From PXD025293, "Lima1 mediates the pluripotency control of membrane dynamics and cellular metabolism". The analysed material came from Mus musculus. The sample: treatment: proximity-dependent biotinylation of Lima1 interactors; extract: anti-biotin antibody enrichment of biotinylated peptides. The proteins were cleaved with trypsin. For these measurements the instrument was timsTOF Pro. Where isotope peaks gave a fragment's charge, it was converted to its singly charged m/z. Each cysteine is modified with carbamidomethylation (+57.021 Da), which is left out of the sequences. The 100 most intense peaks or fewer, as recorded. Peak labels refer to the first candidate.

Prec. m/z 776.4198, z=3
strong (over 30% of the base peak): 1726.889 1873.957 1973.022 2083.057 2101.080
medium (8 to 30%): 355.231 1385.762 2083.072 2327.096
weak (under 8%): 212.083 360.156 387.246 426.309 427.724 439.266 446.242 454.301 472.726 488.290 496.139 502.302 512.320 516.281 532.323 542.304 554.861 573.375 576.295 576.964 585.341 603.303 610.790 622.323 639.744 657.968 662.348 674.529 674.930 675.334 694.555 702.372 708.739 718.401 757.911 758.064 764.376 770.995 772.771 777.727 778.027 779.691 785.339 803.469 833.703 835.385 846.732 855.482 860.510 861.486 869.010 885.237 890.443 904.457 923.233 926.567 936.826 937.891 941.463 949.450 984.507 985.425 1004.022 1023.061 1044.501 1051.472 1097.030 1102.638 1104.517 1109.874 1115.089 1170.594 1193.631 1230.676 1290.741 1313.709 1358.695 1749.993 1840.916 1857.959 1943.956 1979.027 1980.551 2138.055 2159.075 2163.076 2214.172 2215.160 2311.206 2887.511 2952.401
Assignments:
355.231,b3
360.156,internal FPD
426.309,a4
454.301,b4
532.323,y4
757.911,y12++
1385.762,y11
1726.889,y14
1873.957,y15
1973.022,y16
2083.072,y17-H2O
2101.080,y17
2214.172,y18
2215.160,y18 isotope
Shortlist:
1. IIQVFPDEFHLQTLNPFLR | strong, 95%
PTMs: none; Matched intensity: 58%; Bond coverage: 8 of 18; Protein: Vacuolar protein sorting-associated protein 35 (Vps35, Q9EQH3); Location: 266-284; Neutral mass: 2326.238 Da